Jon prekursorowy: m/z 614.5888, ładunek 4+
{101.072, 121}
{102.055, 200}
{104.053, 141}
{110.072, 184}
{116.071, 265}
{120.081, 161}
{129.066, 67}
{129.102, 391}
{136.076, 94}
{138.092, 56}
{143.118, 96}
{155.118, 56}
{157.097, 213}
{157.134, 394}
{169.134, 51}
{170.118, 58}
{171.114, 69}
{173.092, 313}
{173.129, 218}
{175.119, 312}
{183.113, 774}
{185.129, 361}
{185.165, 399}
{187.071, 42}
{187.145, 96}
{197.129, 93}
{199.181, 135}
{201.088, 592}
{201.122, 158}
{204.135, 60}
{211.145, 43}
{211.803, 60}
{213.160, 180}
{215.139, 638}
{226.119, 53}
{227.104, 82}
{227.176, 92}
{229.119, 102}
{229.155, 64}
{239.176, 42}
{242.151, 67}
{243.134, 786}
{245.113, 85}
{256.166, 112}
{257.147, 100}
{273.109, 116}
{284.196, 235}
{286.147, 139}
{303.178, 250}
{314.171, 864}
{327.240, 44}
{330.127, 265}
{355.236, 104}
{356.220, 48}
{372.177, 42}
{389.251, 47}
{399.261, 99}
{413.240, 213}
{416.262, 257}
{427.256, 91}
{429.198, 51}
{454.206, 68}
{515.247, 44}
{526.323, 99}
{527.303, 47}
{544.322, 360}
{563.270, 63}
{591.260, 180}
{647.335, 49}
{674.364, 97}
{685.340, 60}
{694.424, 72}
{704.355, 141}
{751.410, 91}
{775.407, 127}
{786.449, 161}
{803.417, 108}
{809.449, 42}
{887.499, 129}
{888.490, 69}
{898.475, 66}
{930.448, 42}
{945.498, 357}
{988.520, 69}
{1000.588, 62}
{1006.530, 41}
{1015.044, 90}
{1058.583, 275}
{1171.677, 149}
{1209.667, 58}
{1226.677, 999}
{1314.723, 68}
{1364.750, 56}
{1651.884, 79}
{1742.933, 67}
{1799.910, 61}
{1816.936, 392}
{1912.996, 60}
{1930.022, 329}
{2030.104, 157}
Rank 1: none found

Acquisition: Organism(s): Bacillus subtilis subsp. subtilis str. 168. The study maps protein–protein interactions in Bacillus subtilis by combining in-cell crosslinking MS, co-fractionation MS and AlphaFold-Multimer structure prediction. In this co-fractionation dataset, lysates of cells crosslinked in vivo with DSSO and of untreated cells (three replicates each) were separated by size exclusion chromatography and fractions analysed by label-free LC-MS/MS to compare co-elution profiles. Recorded for this sample: strain: 168. The protease here was trypsin. The measurements were made on Q Exactive.